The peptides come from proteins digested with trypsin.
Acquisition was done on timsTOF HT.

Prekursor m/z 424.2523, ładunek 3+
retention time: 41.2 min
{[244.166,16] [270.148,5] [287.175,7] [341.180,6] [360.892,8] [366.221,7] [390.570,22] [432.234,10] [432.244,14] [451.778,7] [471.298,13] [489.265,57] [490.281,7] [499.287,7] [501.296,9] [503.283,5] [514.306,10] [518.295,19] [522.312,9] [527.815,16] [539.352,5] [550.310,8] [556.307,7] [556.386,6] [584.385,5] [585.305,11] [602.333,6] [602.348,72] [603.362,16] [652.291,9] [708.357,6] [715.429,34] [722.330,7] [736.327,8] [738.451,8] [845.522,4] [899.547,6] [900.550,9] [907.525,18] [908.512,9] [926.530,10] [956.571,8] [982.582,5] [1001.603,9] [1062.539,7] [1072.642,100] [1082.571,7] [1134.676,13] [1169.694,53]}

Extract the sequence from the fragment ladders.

Precursor m/z 424.2523 at 3+ works out to 1269.735 Da neutral mass.

y series, read from the C-terminus, beginning at water plus a proton (19.018):
y2 244.166: +225.148 = a gap, perhaps K + P
y4 432.244: +188.078 = a gap, perhaps G + M, or S + T
y5 489.265: +57.021 = G
y6 602.348: +113.083 = L/I
y7 715.429: +113.081 = L/I
y8 900.550: +185.121 = K(+57.02)
y9 1001.603: +101.053 = T
y10 1072.642: +71.039 = A
y11 1169.694: +97.052 = P
Beyond the last y ion, up to the whole peptide (MH+): 101.05 = T

From a start of one proton (1.007), the b ions read from the N-terminal end:
b? 270.148: +269.141 = a gap of unknown composition
b? 556.307: +286.159 = a gap of unknown composition

Combined: TPATK(cam)LLG[188.078][225.148]. These steps give only the mass of each gap. L stands for leucine or isoleucine, which have the same mass.

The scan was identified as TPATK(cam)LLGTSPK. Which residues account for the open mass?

TS accounts for the 188.078 gap (calc. 188.080).
PK accounts for the 225.148 gap (calc. 225.148).
Calculated mass 1269.729 Da; observed 1269.735 Da.

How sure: 0.90
Fragment matches: 244.166 is y2, 270.148 is b3, 390.570 is y11^3, 432.244 is y4, 489.265 is y5, 501.296 is y9^2, 527.815 is y10-H2O^2, 556.307 is b5, 602.348 is y6, 715.429 is y7, 900.550 is y8, 1001.603 is y9, 1072.642 is y10, 1169.694 is y11